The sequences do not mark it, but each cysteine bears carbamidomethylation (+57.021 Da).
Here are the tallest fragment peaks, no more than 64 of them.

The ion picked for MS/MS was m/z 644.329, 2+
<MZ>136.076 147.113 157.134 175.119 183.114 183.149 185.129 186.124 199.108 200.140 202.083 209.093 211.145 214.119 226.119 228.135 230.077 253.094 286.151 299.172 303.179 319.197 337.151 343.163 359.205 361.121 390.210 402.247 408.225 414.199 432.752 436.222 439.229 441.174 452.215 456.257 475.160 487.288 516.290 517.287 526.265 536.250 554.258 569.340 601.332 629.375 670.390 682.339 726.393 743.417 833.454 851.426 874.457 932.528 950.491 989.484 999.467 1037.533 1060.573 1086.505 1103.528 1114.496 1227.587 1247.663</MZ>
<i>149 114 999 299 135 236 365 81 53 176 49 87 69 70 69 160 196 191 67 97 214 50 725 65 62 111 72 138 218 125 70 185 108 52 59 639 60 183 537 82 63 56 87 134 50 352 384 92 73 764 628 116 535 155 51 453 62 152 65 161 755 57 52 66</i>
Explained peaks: 175.119 (y1 +R), 303.179 (y2 +Q), 402.247 (y3 +V), 516.290 (y4 +N), 629.375 (y5 +I), 743.417 (y6 +N), 874.457 (y7 +M), 989.484 (y8 +D), 1103.528 (y9 +N), 185.129 (b2 +AL), 299.172 (b3 +N), 414.199 (b4 +D), 286.151 (y2-NH3), 726.393 (y6-NH3), 1086.505 (y9-NH3), 157.134 (a2), 186.124 (NV-CO internal), 200.140 (LN-CO internal), 202.083 (ND-CO internal), 214.119 (NV internal), 228.135 (LN internal), 230.077 (ND internal), 343.163 (LND internal), 361.121 (NDM internal), 475.160 (NDMN internal)
Best candidate: ALNDMNINVQR
Conf.: confident
Modifications: none; Calculated mass: 1286.6401 Da; Measured neutral mass: 1286.643 Da
Probable co-eluting peptide: HDTSLKPISVSYNPATAK/3 at m/z 643.68, with 147.113 (y1), 253.094 (b2), 319.197 (y3), 441.174 (b4), 487.288 (y5), 554.258 (b5), 601.332 (y6), 851.426 (y8), 950.491 (y9), 1037.533 (y10), 1247.663 (y12)

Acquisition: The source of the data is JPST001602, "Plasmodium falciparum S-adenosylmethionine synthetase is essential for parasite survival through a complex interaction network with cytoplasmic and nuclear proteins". Conditions of this sample: organism: Plasmodium falciparum; strain: NF54; extract: streptavidin pull-down of biotinylated proteins; method: nanoLC-MS/MS Orbitrap Exploris 480 DDA positive mode. The digestion used trypsin. Dissociation method: HCD.